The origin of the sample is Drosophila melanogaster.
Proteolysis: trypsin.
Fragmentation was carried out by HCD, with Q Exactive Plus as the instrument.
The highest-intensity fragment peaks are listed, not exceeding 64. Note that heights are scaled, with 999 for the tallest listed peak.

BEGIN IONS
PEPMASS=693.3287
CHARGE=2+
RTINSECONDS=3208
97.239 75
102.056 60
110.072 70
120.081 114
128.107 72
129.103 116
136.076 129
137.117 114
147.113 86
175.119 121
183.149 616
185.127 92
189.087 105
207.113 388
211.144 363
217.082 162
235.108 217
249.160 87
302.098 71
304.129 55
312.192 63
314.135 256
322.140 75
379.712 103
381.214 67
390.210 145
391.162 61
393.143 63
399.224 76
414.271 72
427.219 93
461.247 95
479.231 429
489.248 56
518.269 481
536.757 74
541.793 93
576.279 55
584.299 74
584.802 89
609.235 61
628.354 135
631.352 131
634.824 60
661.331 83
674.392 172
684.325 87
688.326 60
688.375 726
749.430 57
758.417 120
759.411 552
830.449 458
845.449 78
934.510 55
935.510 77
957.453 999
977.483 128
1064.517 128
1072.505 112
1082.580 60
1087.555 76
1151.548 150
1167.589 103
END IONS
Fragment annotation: 175.119: y1+ +R, 390.210: y3+ +SQ, 461.247: y4+ +A, 518.269: y5+ +G, 631.352: y6+ +L, 688.375: y7+ +G, 759.411: y8+ +A, 830.449: y9+ +A, 977.483: y10+ +M(ox), 489.248: y10++, 1064.517: y11+ +S, 1151.548: y12+ +S, 576.279: y12++, 235.108: b2+ +SF, 322.140: b3+ +S, 1087.555: y12-CH4SO+, 304.129: b3-H2O+, 391.162: b4-H2O+, 609.235: b6-H2O+, 207.113: a2+, 661.331: p-CH4SO++, 684.325: p-H2O++, 393.143: internal-SSM(ox)A, 120.081: Imm-F
Proposed peptide: SFSSM(ox)AAGLGASQR
Confidence: 0.99
PTMs: oxidation on M5 | Monoisotopic mass: 1384.6405 Da | Precursor error: +1.7 ppm | Explained intensity: 44% | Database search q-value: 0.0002 | Protein: Ubiquitin carboxyl-terminal hydrolase 30 homolog (Usp30, Q9W462) | Residues: 176-189 | Taxon: Drosophila melanogaster | Stretches of unproven order: S1-F2, S12-Q13